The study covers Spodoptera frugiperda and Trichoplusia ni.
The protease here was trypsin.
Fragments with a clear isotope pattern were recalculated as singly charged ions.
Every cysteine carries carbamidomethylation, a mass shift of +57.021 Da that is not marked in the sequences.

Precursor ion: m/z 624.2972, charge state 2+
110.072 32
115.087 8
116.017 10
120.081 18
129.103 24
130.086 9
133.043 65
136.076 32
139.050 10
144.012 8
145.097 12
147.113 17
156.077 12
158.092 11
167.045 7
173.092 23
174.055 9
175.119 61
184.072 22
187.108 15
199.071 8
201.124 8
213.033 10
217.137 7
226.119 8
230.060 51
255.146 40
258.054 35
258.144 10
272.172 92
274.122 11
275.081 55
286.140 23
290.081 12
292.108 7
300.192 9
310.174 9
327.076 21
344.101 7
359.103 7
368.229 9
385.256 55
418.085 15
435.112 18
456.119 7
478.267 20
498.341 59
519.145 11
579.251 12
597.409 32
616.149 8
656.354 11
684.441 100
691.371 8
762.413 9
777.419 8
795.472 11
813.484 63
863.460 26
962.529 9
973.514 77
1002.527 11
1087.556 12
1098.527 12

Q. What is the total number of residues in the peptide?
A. Its length is 10 residues.

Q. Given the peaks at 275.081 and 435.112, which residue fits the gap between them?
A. The gap comes to 160.031. The residue that fits is cysteine (C) with carbamidomethylation, residue mass 160.031.

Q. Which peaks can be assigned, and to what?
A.
m/z 684.441: y(6)
m/z 272.172: y(2)
m/z 973.514: y(8)
m/z 133.043: a(1)
m/z 813.484: y(7)
m/z 175.119: y(1)
m/z 498.341: y(4)
m/z 385.256: y(3)
m/z 275.081: b(2)
m/z 255.146: y(2)-NH3
m/z 258.054: b(2)-NH3
m/z 597.409: y(5)
m/z 435.112: b(3)
m/z 418.085: b(3)-NH3
m/z 187.108: int. SV
m/z 1087.556: y(9)
m/z 290.081: int. CE
m/z 795.472: y(7)-H2O
m/z 158.092: y(1)-NH3
m/z 368.229: y(3)-NH3
m/z 300.192: int. SVI

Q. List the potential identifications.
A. CNCESVILPR - very strong, 99%

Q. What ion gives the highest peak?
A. That's y(6) at m/z 684.441, in other words the last 6 residues (SVILPR), charge 1+.

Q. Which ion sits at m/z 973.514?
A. Ion y(8) is the peak at m/z 973.514: the last 8 residues (CESVILPR), charge 1+.

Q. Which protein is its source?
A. Uncharacterized protein CG1161 (LOC118280163, A0A9R0ERQ0, Spodoptera frugiperda), residues 61 to 70.